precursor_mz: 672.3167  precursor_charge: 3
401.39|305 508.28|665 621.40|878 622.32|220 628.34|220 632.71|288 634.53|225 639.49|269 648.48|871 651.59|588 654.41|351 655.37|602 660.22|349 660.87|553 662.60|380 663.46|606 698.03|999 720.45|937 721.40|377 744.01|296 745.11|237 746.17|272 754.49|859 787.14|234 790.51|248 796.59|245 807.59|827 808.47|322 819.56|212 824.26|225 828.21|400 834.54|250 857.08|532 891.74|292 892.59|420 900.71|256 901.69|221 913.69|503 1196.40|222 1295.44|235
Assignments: 508.28 -> y3 or b5 | 621.40 -> y4 | 622.32 -> y4 isotope | 639.49 -> b12-H2O++ | 648.48 -> b12++ | 698.03 -> b13++ | 720.45 -> y5 | 721.40 -> y5 isotope | 754.49 -> b14++ or y12++ | 819.56 -> y6 | 828.21 -> b15++ | 1196.40 -> b11 | 1295.44 -> b12
Interpretation: GFTDSGLEC[+57.0215]NDVVLFWR
ID confidence: 90%
Mods: carbamidomethylation on C9 | Calculated monoisotopic mass: 2013.9255 Da | Share of listed intensity explained: 42% | Backbone bonds with an ion: 4 of 16 | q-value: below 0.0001 | Precursor neutral mass: 2013.928 Da

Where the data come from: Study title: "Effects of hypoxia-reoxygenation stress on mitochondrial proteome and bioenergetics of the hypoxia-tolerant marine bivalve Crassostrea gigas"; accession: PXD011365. Sample organism: Magallana gigas. Recorded for this sample: material: gill mitochondria; extract: phosphoprotein-enriched mitochondrial proteins. The proteins underwent trypsin digestion. MS2 resolution: low (0.5 m/z tolerance).